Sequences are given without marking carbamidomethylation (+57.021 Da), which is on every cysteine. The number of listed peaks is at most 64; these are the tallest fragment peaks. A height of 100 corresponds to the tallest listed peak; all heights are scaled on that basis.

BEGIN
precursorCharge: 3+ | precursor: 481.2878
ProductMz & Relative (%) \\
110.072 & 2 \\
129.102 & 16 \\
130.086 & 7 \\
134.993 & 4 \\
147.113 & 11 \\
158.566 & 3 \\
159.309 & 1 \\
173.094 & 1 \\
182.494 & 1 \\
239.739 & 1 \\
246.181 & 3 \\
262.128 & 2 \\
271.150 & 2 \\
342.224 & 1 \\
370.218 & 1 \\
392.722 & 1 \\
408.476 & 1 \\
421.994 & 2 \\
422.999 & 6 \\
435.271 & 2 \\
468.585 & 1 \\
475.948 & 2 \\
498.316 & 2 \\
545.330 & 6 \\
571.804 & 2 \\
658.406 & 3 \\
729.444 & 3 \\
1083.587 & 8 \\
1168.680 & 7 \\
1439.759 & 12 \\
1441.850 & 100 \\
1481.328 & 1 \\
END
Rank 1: NRVKSQAIEGLVK 0.99
Modifications: none
Backbone bonds with an ion: 9 of 12
Peak labels: 147.11 [y1], 246.18 [y2], 545.33 [y5], 658.41 [y6], 729.44 [y7], 271.15 [b2], 370.22 [b3], 498.32 [b4], 392.72 [b7++], 1083.59 [b10], 129.10 [y1-H2O], 130.09 [y1-NH3], 342.22 [a3], 1441.85 [parent]

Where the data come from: The material is from Escherichia coli. Sample details: strain: chi1488 (minicell-producing); material: minicells (cell poles); extract: anti-GFP pull-down of MS2-GFP-bound RNA, on-bead tryptic digest. Protease for the digest: trypsin. Measurements were performed with Q Exactive Plus as the instrument. The software merged each recognised isotope cluster into one peak at charge 1.